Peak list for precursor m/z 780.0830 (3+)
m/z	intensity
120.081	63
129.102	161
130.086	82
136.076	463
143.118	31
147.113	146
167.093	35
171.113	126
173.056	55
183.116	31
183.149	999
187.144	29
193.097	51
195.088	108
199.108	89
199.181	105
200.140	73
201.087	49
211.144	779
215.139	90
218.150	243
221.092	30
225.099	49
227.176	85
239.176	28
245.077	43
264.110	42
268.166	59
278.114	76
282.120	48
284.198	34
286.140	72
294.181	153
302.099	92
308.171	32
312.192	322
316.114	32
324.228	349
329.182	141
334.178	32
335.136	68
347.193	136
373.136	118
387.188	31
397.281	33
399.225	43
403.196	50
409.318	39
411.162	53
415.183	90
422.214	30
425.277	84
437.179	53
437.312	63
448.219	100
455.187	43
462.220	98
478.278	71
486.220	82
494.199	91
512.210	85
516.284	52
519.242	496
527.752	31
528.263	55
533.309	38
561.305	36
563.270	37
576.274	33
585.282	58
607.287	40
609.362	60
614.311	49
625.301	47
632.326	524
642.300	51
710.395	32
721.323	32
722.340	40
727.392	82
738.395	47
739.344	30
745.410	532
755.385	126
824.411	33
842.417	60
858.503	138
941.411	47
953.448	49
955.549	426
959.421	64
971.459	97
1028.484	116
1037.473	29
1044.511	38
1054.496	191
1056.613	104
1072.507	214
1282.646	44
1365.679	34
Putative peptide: LGYNIGHSETPITPIIIGDEAK (99%)
Theoretical neutral mass: 2337.2216 Da | Error: +2.4 ppm | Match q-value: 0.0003 | Protein match: 8-amino-7-oxononanoate synthase (TDE_2194, Q73KM3) | Location: 314-335 | Species: Treponema denticola | Order taken from the database: L1-G2, G6-H7, P14-I15
Assigned peaks:
147.113: y1
218.150: y2
347.193: y3
462.220: y4
519.242: y5
632.326: y6
745.410: y7
955.549: y9
478.278: y9 2+
171.113: b2
334.178: b3
448.219: b4
561.305: b5
755.385: b7
842.417: b8
971.459: b9
1072.507: b10
585.282: b11 2+
1282.646: b12
129.102: y1-H2O
130.086: y1-NH3
200.140: y2-H2O
329.182: y3-H2O
614.311: y6-H2O
824.411: b8-H2O
953.448: b9-H2O
1054.496: b10-H2O
527.752: b10-H2O 2+
576.274: b11-H2O 2+
1365.679: b13-H2O
143.118: a2
533.309: a5
727.392: a7
1044.511: a10
167.093: GH-CO internal
173.056: GD internal
183.149: PI-CO internal
187.144: IT-CO internal
193.097: GY-CO internal
195.088: GH internal
199.108: TP internal
199.181: II-CO internal
201.087: EA internal
211.144: PI internal
215.139: IT internal
221.092: GY internal
225.099: HS internal
227.176: II internal
245.077: DE internal
264.110: GHS-H2O internal
278.114: YN internal
282.120: GHS internal
284.198: IIG internal
286.140: IGD internal
294.181: TPI-H2O internal
302.099: GDE internal
308.171: IGH internal
312.192: TPI internal
316.114: DEA internal
324.228: PII internal
335.136: GYN internal
373.136: GDEA internal
397.281: IIIG internal
399.225: IIGD internal
411.162: GHSE internal
415.183: SETP internal
422.214: NIGH internal
425.277: ITPI internal
437.312: PIII internal
455.187: HSET internal
609.362: PIIIGD internal
136.076: imm(Y)

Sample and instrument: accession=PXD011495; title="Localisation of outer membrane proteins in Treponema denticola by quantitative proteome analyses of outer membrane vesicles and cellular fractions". Sample: Treponema denticola ATCC 35405. Conditions of this sample: strain: ATCC 35405. The proteins had been digested by trypsin. Acquisition details: instrument Q Exactive, fragmentation HCD.